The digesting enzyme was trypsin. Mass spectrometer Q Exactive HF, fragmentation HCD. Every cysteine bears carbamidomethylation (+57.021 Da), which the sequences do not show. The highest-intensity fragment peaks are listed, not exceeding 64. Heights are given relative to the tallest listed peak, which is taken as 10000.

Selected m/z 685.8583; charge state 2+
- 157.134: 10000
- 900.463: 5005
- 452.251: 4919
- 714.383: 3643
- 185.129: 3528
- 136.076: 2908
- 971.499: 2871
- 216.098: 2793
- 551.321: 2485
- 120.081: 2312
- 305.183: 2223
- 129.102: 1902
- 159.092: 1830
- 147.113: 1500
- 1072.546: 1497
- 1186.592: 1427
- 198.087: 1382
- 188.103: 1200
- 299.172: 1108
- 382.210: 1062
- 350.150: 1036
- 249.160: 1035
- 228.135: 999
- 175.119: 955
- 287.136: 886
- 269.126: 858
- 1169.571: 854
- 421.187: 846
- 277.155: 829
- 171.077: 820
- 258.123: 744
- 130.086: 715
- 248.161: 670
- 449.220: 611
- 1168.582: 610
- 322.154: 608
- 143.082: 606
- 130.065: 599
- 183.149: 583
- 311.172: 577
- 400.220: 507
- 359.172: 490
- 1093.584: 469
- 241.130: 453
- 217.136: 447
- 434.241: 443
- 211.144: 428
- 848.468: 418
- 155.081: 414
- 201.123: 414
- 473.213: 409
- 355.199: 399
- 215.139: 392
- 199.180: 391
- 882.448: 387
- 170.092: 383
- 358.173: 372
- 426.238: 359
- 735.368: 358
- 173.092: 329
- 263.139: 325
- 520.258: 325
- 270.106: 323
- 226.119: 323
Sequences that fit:
* ALNTAWYVFGTK (confidence 0.99)
Molecular formula: C66H95N15O17; Explained intensity: 85%; Bond coverage: 10 of 11; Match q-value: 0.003; Measured neutral mass: 1369.702 Da; Cleavage: one end was not made by the enzyme; Order taken from the database: A1-L2
Ions assigned:
m/z 147.11: y(1)
m/z 248.16: y(2)
m/z 305.18: y(3)
m/z 452.25: y(4)
m/z 551.32: y(5)
m/z 714.38: y(6)
m/z 900.46: y(7)
m/z 971.50: y(8)
m/z 1072.55: y(9)
m/z 1186.59: y(10)
m/z 185.13: b(2)
m/z 299.17: b(3)
m/z 400.22: b(4)
m/z 129.10: y(1)-H2O
m/z 130.09: y(1)-NH3
m/z 434.24: y(4)-H2O
m/z 882.45: y(7)-H2O
m/z 1168.58: y(10)-H2O
m/z 1169.57: y(10)-NH3
m/z 382.21: b(4)-H2O
m/z 157.13: a(2)
m/z 155.08: int(TA-H2O)
m/z 173.09: int(TA)
m/z 188.10: int(NT-CO)
m/z 198.09: int(NT-H2O)
m/z 216.10: int(NT)
m/z 228.14: int(LN)
m/z 258.12: int(AW)
m/z 263.14: int(YV)
m/z 269.13: int(NTA-H2O)
m/z 287.14: int(NTA)
m/z 322.15: int(WY-CO)
m/z 350.15: int(WY)
m/z 359.17: int(TAW)
m/z 421.19: int(AWY)
m/z 449.22: int(WYV)
m/z 473.21: int(NTAW)
m/z 520.26: int(AWYV)
m/z 120.08: imm F
m/z 136.08: imm Y
m/z 159.09: imm W